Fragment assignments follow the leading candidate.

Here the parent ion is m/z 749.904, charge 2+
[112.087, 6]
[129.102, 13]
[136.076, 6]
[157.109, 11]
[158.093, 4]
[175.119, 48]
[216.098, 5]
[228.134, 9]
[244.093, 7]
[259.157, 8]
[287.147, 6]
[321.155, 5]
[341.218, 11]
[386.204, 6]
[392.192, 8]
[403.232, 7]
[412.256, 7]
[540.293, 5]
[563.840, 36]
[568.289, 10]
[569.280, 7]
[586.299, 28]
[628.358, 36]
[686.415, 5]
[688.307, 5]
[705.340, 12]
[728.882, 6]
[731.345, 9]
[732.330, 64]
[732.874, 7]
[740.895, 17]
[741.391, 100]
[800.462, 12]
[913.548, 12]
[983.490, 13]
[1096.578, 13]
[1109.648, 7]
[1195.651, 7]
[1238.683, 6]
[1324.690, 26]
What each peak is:
mz,ion
175.119,y1 +R
403.232,y3 +VE
686.415,y6 +GLI
800.462,y7 +N
913.548,y8 +I
563.840,y10++ +GR
628.358,y11++ +E
244.093,b2 +NE
983.490,b9
1096.578,b10 +I
1195.651,b11 +V
1324.690,b12 +E
157.109,y1-H2O
158.093,y1-NH3
386.204,y3-NH3
1109.648,y10-NH3
1238.683,y11-NH3
216.098,a2
740.895,p-H2O++
741.391,p-NH3++
228.134,int IN
112.087,imm(R-NH3)
Best hit: NEEGRINGLIVER, probability 99%
Mods: none
Molecular formula: C62H107N21O22
Explained intensity: 65%
Bonds covered: 9 of 12
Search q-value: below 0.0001
Source protein: Glutaryl-CoA dehydrogenase (Celly_1694, F0RAW2)
Protein positions: 185-197
Neutral mass: 1497.793 Da
Residues whose order the peaks leave open: N1-E2, G4-R5, G8-L9

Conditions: The study's record names Cellulophaga lytica and Pseudosulfitobacter pseudonitzschiae. Sample conditions: material: cells from agar colonies; medium: RMAR agar (1.2% agar). Proteins were digested with trypsin. Mass spectrometer Orbitrap Exploris 480, fragmentation HCD.